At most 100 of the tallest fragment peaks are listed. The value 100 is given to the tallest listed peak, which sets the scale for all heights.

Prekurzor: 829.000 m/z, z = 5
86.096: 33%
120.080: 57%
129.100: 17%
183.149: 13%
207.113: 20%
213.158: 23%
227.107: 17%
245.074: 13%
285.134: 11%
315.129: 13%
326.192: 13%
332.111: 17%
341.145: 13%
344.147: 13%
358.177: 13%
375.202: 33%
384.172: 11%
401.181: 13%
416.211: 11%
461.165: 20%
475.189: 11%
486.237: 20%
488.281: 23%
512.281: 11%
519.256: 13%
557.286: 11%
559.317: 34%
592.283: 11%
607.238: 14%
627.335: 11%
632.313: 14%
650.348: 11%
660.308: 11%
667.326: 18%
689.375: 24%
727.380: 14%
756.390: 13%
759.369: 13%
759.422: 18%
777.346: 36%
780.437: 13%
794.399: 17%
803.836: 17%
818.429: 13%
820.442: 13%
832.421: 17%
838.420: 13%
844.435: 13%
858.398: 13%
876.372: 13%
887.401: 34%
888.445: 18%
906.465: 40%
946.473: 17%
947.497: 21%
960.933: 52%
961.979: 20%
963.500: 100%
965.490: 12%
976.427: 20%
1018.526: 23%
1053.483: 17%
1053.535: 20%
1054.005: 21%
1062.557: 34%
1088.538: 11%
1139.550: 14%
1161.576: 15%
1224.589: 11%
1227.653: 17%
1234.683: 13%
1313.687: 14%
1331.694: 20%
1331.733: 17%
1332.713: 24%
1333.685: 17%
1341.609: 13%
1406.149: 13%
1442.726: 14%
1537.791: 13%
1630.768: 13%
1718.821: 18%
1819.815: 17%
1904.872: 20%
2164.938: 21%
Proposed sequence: (+57.02)-AADNKKPVNSWTC(+57.02)EDFLAVDESFQPTAVGFAEALNNK (0.35)
Precursor neutral mass: 4139.964 Da
Peak assignments: 86.096 [imm L/I]; 120.080 [imm F]; 129.100 [y1-H2O]; 315.129 [b3]; 332.111 [internal-DES]; 344.147 [internal-VDE]; 358.177 [y3-NH3]; 375.202 [y3]; 488.281 [y4]; 559.317 [y5]; 838.420 [y16-H2O++]; 887.401 [b15++]; 888.445 [y8-H2O]; 906.465 [y8]; 946.473 [y9-NH3]; 960.933 [b16++]; 963.500 [y9]; 1062.557 [y10]; 1313.687 [y13-H2O]; 1331.694 [y13]; 1341.609 [b23++]; 1442.726 [y14-NH3]; 1630.768 [y29++]

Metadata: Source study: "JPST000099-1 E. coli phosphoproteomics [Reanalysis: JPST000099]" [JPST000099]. The biological source of the sample is Escherichia coli. Conditions of this sample: extract: phosphopeptide enrichment. Digestion enzyme: trypsin. Instrument used: TripleTOF 5600.